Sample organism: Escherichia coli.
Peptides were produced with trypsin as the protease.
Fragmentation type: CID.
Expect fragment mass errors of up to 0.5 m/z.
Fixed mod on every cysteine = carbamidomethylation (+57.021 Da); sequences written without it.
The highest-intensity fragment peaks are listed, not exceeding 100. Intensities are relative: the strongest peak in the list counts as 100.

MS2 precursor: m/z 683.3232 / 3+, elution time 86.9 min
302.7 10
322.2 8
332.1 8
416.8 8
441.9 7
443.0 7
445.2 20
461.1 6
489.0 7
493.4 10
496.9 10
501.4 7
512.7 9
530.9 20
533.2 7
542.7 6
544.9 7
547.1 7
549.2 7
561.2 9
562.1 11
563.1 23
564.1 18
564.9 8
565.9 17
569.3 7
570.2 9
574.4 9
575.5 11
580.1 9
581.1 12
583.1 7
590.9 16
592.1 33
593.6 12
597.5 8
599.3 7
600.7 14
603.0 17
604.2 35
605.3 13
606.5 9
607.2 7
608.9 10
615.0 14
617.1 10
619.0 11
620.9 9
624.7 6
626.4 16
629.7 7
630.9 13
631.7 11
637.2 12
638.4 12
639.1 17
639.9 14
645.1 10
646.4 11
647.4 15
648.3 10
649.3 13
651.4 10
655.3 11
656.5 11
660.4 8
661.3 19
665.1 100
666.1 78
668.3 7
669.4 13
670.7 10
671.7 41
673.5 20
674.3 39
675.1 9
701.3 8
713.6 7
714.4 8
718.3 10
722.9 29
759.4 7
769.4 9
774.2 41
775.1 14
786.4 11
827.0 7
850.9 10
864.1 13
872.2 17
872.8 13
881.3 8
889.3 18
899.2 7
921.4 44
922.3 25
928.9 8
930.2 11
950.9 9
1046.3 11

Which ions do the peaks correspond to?
y2 = 322.2, y7++ = 416.8, y10++ = 575.5, y5 = 604.2, b11++ = 608.9, y12++ = 713.6, y6 = 718.3, b13++ = 722.9, b16++ = 864.1, b8-H2O or y15++ = 881.3, y8 = 889.3, b8 = 899.2

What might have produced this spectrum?
TSVSTFM[Oxidation]EFIGNNPNAFR (confidence 0.99)

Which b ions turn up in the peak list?
b8, b11, b13 and b16.

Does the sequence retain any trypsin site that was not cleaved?
None were missed.